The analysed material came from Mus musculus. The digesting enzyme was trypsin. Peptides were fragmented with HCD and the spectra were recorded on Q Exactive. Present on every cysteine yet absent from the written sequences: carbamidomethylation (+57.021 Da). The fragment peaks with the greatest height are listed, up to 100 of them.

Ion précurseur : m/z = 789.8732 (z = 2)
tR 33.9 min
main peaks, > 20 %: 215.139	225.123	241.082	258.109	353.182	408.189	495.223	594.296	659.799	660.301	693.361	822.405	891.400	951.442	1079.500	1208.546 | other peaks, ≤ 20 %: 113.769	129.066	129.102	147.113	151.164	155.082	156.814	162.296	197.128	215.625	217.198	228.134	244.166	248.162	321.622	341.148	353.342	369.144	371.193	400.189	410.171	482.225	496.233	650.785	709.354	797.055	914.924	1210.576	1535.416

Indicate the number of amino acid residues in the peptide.
Number of residues: 13.

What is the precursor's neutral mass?
Computed: 1577.732 Da. Method: (m/z − 1.00728) × 2.

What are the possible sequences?
ELQEQEEVVSCTK (0.99)

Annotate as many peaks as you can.
129.102 (y1-H2O); 147.113 (y1); 215.139 (a2); 225.123 (b2-H2O); 248.162 (y2); 258.109 (QE internal); 353.182 (b3-H2O); 371.193 (b3); 408.189 (y3); 482.225 (b4-H2O); 495.223 (y4); 594.296 (y5); 659.799 (y11-H2O++); 660.301 (y11-NH3++); 693.361 (y6); 822.405 (y7); 951.442 (y8); 1079.500 (y9); 1208.546 (y10)

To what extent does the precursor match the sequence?
The m/z calculates to 789.8694, so the error is +4.8 ppm.